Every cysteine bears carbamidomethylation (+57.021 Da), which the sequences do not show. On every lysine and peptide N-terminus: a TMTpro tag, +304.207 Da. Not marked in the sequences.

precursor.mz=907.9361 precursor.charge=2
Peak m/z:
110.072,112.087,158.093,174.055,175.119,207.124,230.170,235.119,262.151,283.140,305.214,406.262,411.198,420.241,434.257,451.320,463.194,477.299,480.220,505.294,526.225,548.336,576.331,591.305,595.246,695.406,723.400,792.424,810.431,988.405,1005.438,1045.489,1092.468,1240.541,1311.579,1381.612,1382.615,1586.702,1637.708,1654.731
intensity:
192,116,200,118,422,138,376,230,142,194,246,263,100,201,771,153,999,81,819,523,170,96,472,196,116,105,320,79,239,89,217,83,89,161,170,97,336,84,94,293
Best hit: EAAFSPGQQDW(diox)SR
Conf.: 0.90
PTMs: dioxidation on W11 | Chemical formula: C72[13C]7H116N20[15N]2O27 | Precursor mass error: +1.1 ppm | Backbone bonds with an ion: 9 of 12 | Species: Homo sapiens | Neutral mass: 1813.858 Da
Fragment ions:
m/z 463.194: y3-NH3
m/z 480.220: y3
m/z 434.257: b1
m/z 505.294: b2
m/z 576.331: b3
m/z 175.119: y1
m/z 723.400: b4
m/z 406.262: a1
m/z 305.214: cleaved tag
m/z 810.431: b5
m/z 1005.438: y8
m/z 158.093: y1-NH3
m/z 283.140: int PGQ
m/z 526.225: int PGQQD
m/z 262.151: y2
m/z 595.246: y4
m/z 112.087: immonium R-NH3
m/z 695.406: a4
m/z 411.198: int PGQQ
m/z 1381.612: y12
m/z 548.336: a3
m/z 1092.468: y9
m/z 988.405: y8-NH3
m/z 477.299: a2
m/z 792.424: b5-H2O

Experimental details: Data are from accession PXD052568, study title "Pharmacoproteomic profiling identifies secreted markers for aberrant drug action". The sample was taken from Homo sapiens. Sample details: strain: HepaRG. Proteins were subjected to digestion with trypsin.